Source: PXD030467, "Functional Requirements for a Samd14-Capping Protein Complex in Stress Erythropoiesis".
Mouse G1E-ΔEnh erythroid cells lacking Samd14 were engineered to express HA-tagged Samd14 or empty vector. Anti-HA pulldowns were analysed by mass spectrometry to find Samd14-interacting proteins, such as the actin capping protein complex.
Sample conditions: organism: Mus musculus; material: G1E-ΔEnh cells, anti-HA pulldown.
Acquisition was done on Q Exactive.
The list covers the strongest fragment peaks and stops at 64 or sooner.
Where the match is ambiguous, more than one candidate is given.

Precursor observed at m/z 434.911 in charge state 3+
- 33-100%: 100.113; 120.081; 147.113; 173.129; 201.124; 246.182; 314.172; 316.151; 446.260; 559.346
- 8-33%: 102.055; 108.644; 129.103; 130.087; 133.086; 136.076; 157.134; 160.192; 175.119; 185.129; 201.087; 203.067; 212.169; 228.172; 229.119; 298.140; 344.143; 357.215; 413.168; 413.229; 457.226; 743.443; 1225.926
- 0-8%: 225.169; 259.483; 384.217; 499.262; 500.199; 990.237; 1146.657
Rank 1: SLN(deam)LDSIIAEVK
Probability correct: 0.99
Not ruled out: -
Modified residues: deamidation on N3
Theoretical neutral mass: 1301.7078 Da
Intensity explained: 73%
Bond coverage: 6 of 11
Precursor neutral mass: 1301.711 Da
Residues whose order the peaks leave open: S1-L2, L4-I7, A9-E10
Ion assignments: imm. E at 102.06 | y(1)-H2O at 129.10 | y(1)-NH3 at 130.09 | y(1) at 147.11 | int(IA-CO) at 157.13 | a(2) at 173.13 | int(IA) at 185.13 | int(AE) at 201.09 | b(2) at 201.12 | int(DS) at 203.07 | y(2)-H2O at 228.17 | int(LN(deam)) at 229.12 | y(2) at 246.18 | b(3)-H2O at 298.14 | int(IAE) at 314.17 | b(3) at 316.15 | int(N(deam)LD) at 344.14 | y(3)-H2O at 357.22 | y(4) at 446.26 | int(LN(deam)LD) at 457.23 | y(5) at 559.35